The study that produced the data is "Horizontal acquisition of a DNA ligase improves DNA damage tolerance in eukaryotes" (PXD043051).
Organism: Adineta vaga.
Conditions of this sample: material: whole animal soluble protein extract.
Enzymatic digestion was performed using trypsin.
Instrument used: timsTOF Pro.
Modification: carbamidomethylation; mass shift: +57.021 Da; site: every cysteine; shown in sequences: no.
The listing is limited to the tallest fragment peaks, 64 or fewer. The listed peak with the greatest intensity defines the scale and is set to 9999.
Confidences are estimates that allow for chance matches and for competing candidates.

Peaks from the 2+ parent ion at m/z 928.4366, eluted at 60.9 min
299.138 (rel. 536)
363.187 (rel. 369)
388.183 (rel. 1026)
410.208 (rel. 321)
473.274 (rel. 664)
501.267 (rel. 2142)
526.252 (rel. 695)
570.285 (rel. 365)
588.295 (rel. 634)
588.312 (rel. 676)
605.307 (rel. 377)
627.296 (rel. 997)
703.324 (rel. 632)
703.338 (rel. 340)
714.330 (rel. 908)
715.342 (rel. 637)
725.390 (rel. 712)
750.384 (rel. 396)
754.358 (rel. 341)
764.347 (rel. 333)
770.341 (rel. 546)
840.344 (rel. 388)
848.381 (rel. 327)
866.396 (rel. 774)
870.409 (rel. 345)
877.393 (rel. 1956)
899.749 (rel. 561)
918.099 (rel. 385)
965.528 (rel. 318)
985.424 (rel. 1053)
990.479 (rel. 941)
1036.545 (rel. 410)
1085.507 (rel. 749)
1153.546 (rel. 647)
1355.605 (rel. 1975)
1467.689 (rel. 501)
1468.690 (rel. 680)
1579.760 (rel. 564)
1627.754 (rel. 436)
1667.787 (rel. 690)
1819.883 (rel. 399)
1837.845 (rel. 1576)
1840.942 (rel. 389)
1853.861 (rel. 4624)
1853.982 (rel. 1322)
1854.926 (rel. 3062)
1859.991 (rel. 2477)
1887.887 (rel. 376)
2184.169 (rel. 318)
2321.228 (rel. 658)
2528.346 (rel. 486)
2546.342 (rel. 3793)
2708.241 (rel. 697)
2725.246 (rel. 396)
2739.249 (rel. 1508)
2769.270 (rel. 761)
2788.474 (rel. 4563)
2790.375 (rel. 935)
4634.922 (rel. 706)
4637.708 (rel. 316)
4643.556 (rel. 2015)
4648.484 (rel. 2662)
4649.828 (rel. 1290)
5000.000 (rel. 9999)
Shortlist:
- TSAQISDYLYSTYTDK - 0.99
Monoisotopic mass: 1854.8523 Da; Mass error: +3.4 ppm; Matched intensity: 23%; Backbone bonds with an ion: 11 of 15; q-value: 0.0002; Observed mass: 1854.859 Da; Stretches of unproven order: T1-S2, A3-Q4, T14-K16
Peak assignments:
- y3, 363.187
- b4, 388.183
- a5, 473.274
- b5, 501.267
- y4, 526.252
- b6-H2O, 570.285
- b6, 588.295
- y5, 627.296
- b7, 703.324
- y6, 714.330
- b8-H2O, 848.381
- b8, 866.396
- y7, 877.393
- y8, 990.479
- y9, 1153.546
- y11, 1355.605
- y12, 1468.690
- y14, 1667.787